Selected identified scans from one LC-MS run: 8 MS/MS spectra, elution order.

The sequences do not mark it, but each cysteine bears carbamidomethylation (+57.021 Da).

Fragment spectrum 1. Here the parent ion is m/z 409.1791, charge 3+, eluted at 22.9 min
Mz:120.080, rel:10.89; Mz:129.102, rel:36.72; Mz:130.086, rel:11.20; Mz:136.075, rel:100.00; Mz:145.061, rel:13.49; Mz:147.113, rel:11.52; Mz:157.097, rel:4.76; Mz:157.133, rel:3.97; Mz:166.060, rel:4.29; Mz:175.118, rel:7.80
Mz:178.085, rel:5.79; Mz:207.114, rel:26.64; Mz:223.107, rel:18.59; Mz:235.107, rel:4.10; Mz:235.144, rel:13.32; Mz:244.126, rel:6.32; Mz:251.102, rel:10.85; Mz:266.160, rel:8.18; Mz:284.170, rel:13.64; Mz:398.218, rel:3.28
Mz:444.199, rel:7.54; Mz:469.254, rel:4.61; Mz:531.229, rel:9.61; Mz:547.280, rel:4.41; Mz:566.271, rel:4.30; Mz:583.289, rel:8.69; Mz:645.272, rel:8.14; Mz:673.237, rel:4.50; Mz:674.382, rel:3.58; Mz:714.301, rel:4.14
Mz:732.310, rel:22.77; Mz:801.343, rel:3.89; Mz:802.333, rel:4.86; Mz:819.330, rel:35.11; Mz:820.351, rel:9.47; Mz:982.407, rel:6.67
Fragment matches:
- 147.113: y1 +K
- 284.170: y2 +H
- 444.199: y3 +C
- 531.229: y4 +S
- 645.272: y5 +N
- 732.310: y6 +S
- 819.330: y7 +S
- 982.407: y8 +Y
- 145.061: b2 +SG
- 244.126: b3 +V
- 129.102: y1-H2O
- 130.086: y1-NH3
- 266.160: y2-H2O
- 714.301: y6-H2O
- 801.343: y7-H2O
- 157.097: int GV
- 223.107: int YS-CO
- 251.102: int YS
- 136.075: imm. Y
Best candidate: SGVYSSNSCHK (confidence 99%)
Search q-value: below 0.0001
Residues whose order the peaks leave open: S1-G2

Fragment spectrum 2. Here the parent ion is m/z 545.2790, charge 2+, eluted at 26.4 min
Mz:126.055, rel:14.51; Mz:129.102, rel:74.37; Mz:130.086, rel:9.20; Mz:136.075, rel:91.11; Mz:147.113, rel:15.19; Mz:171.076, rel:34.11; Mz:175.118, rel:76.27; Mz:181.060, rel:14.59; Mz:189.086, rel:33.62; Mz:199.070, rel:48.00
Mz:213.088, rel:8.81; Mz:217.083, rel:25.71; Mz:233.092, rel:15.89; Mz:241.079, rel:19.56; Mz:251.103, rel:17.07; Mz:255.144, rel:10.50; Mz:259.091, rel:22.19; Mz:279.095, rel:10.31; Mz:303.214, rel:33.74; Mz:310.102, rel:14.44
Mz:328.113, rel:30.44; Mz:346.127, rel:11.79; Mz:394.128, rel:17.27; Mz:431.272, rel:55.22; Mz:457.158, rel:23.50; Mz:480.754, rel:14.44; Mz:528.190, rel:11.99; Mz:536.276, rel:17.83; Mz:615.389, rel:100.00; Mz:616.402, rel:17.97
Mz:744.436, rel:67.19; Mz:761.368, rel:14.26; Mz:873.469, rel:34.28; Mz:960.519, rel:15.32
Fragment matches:
- 175.118: y1 +R
- 303.214: y2 +K
- 431.272: y3 +Q
- 615.389: y5 +AL
- 744.436: y6 +E
- 873.469: y7 +E
- 960.519: y8 +S
- 480.754: y8++
- 217.083: b2 +ES
- 346.127: b3 +E
- 199.070: b2-H2O
- 328.113: b3-H2O
- 457.158: b4-H2O
- 528.190: b5-H2O
- 189.086: a2
- 536.276: precursor-H2O++
- 241.079: int EE-H2O
- 259.091: int EE
Best candidate: ESEEALQKR (confidence 99%)
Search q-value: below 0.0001
Residues whose order the peaks leave open: A5-L6

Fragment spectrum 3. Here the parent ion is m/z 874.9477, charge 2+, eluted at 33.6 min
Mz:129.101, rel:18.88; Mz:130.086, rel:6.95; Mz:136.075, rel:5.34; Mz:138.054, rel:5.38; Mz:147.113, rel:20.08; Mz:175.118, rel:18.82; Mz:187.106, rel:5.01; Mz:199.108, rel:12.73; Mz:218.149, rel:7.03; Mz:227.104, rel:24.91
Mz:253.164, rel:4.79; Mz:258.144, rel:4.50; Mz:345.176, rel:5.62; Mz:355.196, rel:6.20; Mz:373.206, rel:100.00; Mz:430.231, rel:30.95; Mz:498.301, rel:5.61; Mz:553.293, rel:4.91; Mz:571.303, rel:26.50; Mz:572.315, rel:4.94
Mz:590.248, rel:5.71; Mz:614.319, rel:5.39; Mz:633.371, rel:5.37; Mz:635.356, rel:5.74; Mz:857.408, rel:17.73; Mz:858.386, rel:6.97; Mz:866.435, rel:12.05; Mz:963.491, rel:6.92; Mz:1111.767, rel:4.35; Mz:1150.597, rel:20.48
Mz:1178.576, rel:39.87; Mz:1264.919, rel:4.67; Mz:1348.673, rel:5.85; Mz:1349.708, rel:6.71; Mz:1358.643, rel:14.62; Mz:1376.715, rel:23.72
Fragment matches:
- 147.113: y1 +K
- 373.206: y3 +PE
- 571.303: y5 +PT
- 498.301: b4
- 635.356: b5 +H
- 963.491: b8 +EQA
- 1178.576: b10 +SQ
- 129.101: y1-H2O
- 130.086: y1-NH3
- 258.144: y2-H2O
- 355.196: y3-H2O
- 553.293: y5-H2O
- 253.164: b2-NH3
- 866.435: precursor-NH3++
- 199.108: int PT
Best candidate: LRVEHEQASQPTPEK (confidence 90%)
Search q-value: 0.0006
Residues whose order the peaks leave open: L1-E4, E6-A8, S9-Q10, P11-T12, P13-E14

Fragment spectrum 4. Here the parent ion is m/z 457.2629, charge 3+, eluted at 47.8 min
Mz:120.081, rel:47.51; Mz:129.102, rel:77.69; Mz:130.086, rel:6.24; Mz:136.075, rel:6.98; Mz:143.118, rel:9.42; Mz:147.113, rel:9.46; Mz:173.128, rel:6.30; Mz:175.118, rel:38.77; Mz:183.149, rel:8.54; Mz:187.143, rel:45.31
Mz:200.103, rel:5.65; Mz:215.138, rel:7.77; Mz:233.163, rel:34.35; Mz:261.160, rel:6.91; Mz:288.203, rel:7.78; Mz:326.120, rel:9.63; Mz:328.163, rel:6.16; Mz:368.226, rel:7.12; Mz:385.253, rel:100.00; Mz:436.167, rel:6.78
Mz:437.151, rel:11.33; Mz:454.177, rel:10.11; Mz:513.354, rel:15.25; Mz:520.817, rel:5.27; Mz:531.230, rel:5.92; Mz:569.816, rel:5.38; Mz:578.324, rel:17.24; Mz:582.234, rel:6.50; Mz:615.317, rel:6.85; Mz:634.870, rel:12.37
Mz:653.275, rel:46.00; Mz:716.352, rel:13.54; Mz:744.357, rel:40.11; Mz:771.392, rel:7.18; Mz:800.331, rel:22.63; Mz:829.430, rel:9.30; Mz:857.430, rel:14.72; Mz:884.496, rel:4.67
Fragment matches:
- 175.118: y1 +R
- 288.203: y2 +I
- 385.253: y3 +P
- 513.354: y4 +K
- 520.817: y8++
- 578.324: y9++ +D
- 634.870: y10++ +L
- 215.138: b2 +TL
- 615.317: b5 +DRE
- 744.357: b6 +E
- 857.430: b7 +L
- 368.226: y3-NH3
- 569.816: y9-NH3++
- 187.143: a2
- 716.352: a6
Best candidate: TLDREELKPIR (confidence 99%)
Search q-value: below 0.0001
Residues whose order the peaks leave open: R4-E5

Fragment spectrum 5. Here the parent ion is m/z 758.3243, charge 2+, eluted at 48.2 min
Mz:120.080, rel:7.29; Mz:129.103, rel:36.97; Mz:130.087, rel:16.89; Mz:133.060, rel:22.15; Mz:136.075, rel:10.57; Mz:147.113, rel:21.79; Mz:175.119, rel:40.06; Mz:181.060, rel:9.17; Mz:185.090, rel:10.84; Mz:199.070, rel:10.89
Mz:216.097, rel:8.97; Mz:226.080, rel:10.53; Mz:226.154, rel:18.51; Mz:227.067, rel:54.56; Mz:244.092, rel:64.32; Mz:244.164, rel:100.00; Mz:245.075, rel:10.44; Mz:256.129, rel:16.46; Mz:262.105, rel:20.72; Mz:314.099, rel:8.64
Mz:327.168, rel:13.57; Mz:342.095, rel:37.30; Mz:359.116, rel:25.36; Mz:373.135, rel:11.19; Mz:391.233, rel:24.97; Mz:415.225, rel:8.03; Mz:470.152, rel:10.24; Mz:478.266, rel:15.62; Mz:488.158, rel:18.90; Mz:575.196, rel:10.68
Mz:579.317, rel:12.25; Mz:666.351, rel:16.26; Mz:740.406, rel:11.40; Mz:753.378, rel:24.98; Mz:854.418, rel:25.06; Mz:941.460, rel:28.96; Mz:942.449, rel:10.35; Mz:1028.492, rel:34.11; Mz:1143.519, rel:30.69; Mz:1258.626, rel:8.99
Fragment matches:
- 147.113: y1 +K
- 244.164: y2 +P
- 391.233: y3 +F
- 478.266: y4 +S
- 579.317: y5 +T
- 666.351: y6 +S
- 753.378: y7 +S
- 854.418: y8 +T
- 941.460: y9 +S
- 1028.492: y10 +S
- 1143.519: y11 +D
- 245.075: b2 +[Acetyl]-SD
- 373.135: b3 +Q
- 488.158: b4 +D
- 575.196: b5 +S
- 129.103: y1-H2O
- 130.087: y1-NH3
- 226.154: y2-H2O
- 227.067: b2-H2O
- 470.152: b4-H2O
- 216.097: int DQ-CO
- 244.092: int DQ
- 120.080: imm. F
Best candidate: [Acetyl]-SDQDSSTSSTSFPK (confidence 99%)
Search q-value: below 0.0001
Residues whose order the peaks leave open: S1-D2

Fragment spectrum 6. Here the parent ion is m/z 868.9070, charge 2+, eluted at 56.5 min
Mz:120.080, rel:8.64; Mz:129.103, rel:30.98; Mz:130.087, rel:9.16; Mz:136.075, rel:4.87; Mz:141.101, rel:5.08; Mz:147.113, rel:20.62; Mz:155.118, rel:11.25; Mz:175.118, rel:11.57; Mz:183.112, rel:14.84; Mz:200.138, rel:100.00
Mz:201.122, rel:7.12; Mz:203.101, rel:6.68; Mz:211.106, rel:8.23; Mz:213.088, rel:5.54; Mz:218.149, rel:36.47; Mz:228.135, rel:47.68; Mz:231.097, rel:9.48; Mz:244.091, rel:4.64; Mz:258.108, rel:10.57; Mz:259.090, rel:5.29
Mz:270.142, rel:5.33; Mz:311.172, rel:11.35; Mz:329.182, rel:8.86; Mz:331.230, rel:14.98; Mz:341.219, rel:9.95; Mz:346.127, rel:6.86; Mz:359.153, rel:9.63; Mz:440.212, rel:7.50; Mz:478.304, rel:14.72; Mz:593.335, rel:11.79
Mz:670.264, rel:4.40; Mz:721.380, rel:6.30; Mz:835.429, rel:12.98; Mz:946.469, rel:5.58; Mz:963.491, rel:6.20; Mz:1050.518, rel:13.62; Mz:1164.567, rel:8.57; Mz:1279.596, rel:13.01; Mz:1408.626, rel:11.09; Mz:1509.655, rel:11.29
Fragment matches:
- 147.113: y1 +K
- 218.149: y2 +A
- 331.230: y3 +I
- 478.304: y4 +F
- 593.335: y5 +D
- 721.380: y6 +Q
- 835.429: y7 +N
- 963.491: y8 +Q
- 1050.518: y9 +S
- 1164.567: y10 +N
- 1279.596: y11 +D
- 1408.626: y12 +E
- 1509.655: y13 +T
- 228.135: b2 +NL
- 329.182: b3 +T
- 129.103: y1-H2O
- 130.087: y1-NH3
- 201.122: y2-NH3
- 946.469: y8-NH3
- 211.106: b2-NH3
- 311.172: b3-H2O
- 440.212: b4-H2O
- 670.264: b6-NH3
- 200.138: a2
- 203.101: int TE-CO
- 213.088: int TE-H2O
- 231.097: int TE
- 244.091: int QD
- 346.127: int TED
- 120.080: imm. F
Best candidate: NLTEDNSQNQDFIAK (confidence 99%)
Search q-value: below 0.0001
Residues whose order the peaks leave open: N1-L2

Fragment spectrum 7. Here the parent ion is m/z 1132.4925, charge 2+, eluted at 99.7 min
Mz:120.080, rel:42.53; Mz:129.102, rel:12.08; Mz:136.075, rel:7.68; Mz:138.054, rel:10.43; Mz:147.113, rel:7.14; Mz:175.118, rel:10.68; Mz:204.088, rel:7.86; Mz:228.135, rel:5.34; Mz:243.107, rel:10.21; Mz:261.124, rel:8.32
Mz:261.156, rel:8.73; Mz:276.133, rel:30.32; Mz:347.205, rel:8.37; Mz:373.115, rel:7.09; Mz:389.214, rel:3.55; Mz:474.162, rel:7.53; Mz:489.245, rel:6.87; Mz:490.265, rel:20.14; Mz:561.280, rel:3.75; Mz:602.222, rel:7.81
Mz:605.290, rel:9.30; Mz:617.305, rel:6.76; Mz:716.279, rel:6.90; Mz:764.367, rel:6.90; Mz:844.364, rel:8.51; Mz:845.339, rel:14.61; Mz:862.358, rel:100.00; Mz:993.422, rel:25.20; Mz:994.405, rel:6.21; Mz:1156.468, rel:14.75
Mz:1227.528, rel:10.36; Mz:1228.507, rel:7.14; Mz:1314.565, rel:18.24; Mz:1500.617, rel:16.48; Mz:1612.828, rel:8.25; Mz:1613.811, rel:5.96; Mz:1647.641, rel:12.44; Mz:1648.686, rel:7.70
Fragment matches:
- 147.113: y1 +K
- 261.156: y2 +N
- 389.214: y3 +Q
- 490.265: y4 +T
- 605.290: y5 +D
- 862.358: y7 +PC
- 993.422: y8 +M
- 1156.468: y9 +Y
- 1227.528: y10 +A
- 1314.565: y11 +S
- 1500.617: y12 +W
- 276.133: b3 +AGF
- 489.245: b6 +VGG
- 617.305: b7 +Q
- 764.367: b8 +F
- 129.102: y1-H2O
- 844.364: y7-H2O
- 845.339: y7-NH3
- 243.107: int QN
- 373.115: int PCD
- 474.162: int PCDT
- 602.222: int PCDTQ
- 120.080: imm. F
- 136.075: imm. Y
Best candidate: AGFVGGQFWSAYMPCDTQNK (confidence 99%)
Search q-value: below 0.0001
Residues whose order the peaks leave open: A1-F3, V4-G6, P14-C15

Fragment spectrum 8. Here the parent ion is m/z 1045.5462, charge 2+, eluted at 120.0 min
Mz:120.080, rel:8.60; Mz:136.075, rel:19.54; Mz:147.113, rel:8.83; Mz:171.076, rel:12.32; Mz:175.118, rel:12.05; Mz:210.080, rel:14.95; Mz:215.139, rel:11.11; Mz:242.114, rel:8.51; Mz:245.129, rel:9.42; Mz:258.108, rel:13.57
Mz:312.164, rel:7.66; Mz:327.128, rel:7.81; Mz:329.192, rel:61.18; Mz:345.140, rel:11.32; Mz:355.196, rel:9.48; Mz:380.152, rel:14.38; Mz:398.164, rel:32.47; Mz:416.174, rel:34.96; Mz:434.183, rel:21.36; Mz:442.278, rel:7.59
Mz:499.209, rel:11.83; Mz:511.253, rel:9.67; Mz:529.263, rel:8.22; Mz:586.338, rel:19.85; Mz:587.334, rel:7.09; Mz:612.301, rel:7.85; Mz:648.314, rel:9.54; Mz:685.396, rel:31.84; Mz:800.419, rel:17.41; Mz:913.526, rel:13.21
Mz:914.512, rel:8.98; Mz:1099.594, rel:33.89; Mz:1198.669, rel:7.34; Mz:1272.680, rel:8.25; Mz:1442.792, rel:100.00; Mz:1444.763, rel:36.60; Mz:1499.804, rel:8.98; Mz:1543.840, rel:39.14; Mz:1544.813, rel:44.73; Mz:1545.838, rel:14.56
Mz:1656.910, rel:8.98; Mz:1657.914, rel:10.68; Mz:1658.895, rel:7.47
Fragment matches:
- 175.118: y1 +R
- 329.192: y3 +PG
- 442.278: y4 +I
- 586.338: y6 +GS
- 685.396: y7 +V
- 800.419: y8 +D
- 913.526: y9 +L
- 1099.594: y10 +W
- 1198.669: y11 +V
- 1442.792: y13 +PF
- 1543.840: y14 +T
- 1656.910: y15 +I
- 434.183: b5
- 648.314: b7 +IT
- 312.164: y3-NH3
- 258.108: b3-H2O
- 345.140: b4-H2O
- 416.174: b5-H2O
- 529.263: b6-H2O
- 1272.680: b12-H2O
- 215.139: int IT
- 245.129: int PF
- 355.196: int GSIP
- 120.080: imm. F
- 1657.914: y15 isotope
Best candidate: SSTSAITPFVWLDVGSIPGR (confidence 99%)
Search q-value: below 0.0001
Residues whose order the peaks leave open: S1-A5, P8-F9, G15-S16, P18-G19

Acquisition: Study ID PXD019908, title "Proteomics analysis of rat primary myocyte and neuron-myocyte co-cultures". The sample was sourced from Rattus norvegicus. Digest: trypsin. Tandem mass spectra were obtained on Q Exactive.